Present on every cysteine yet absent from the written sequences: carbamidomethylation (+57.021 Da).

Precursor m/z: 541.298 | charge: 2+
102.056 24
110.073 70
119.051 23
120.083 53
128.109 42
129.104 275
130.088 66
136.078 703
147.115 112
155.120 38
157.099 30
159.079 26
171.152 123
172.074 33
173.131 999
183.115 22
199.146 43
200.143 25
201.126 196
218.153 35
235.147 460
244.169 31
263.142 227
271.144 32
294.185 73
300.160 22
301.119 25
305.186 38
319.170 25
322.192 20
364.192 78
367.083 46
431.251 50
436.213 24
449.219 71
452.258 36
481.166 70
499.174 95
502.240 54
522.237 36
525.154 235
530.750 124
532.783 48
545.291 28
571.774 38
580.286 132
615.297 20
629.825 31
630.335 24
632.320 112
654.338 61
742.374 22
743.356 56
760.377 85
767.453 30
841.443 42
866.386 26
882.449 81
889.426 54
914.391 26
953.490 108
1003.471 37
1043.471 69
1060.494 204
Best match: KADIAMFSAK (almost certain, 99%)
PTMs: none; Matched intensity: 21%; Bonds covered: 7 of 9; Precursor neutral mass: 1080.581 Da
Peaks accounted for:
102.056 24 none
110.073 70 none
119.051 23 none
120.083 53 immonium F
128.109 42 none
129.104 275 y1-H2O
130.088 66 y1-NH3
136.078 703 none
147.115 112 y1
155.120 38 none
157.099 30 none
159.079 26 none
171.152 123 none
172.074 33 none
173.131 999 none
183.115 22 b2-NH3
199.146 43 none
200.143 25 b2
201.126 196 y2-NH3
218.153 35 y2
235.147 460 none
244.169 31 none
263.142 227 none
271.144 32 none
294.185 73 none
300.160 22 none
301.119 25 none
305.186 38 y3
319.170 25 none
322.192 20 none
364.192 78 none
367.083 46 none
431.251 50 none
436.213 24 none
449.219 71 none
452.258 36 y4
481.166 70 none
499.174 95 none
502.240 54 none
522.237 36 none
525.154 235 none
530.750 124 none
532.783 48 p-NH3(2+)
545.291 28 none
571.774 38 none
580.286 132 none
615.297 20 none
629.825 31 none
630.335 24 b6
632.320 112 none
654.338 61 y6
742.374 22 none
743.356 56 none
760.377 85 b7-NH3
767.453 30 none
841.443 42 none
866.386 26 none
882.449 81 y8
889.426 54 none
914.391 26 none
953.490 108 y9
1003.471 37 none
1043.471 69 none
1060.494 204 none
Another precursor seems to contribute: SLYVVGNEQSNHFK/3 at m/z 541.28, with 294.185 y2; 364.192 b3; 545.291 y4; 632.320 y5; 889.426 y7; 1003.471 y8; 1060.494 y9

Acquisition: Conditions of this sample: material: bacterial cells; medium: meat simulation medium; time: exponential growth phase. Digestion of the proteins employed trypsin. Instrument and fragmentation method: Q Exactive HF-X, HCD.